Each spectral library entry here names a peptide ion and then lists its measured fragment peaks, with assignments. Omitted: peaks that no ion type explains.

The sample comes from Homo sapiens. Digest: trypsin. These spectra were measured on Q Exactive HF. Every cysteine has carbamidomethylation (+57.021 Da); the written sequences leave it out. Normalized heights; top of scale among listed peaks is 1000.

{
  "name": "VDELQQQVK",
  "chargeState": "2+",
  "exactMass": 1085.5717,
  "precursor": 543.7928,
  "peaks": [
  {"mz": 147.113, "abundance": 591, "assignment": "y1"},
  {"mz": 187.108, "abundance": 571, "assignment": "a2"},
  {"mz": 215.102, "abundance": 1000, "assignment": "b2"},
  {"mz": 246.180, "abundance": 212, "assignment": "y2"},
  {"mz": 344.145, "abundance": 407, "assignment": "b3"},
  {"mz": 374.240, "abundance": 210, "assignment": "y3"},
  {"mz": 484.292, "abundance": 194, "assignment": "y4-H2O"},
  {"mz": 485.276, "abundance": 312, "assignment": "y4-NH3"},
  {"mz": 502.298, "abundance": 180, "assignment": "y4"},
  {"mz": 630.359, "abundance": 317, "assignment": "y5"},
  {"mz": 743.440, "abundance": 224, "assignment": "y6"},
  {"mz": 872.486, "abundance": 239, "assignment": "y7"},
  {"mz": 987.515, "abundance": 256, "assignment": "y8"}
]
}
Chance of being right: 0.99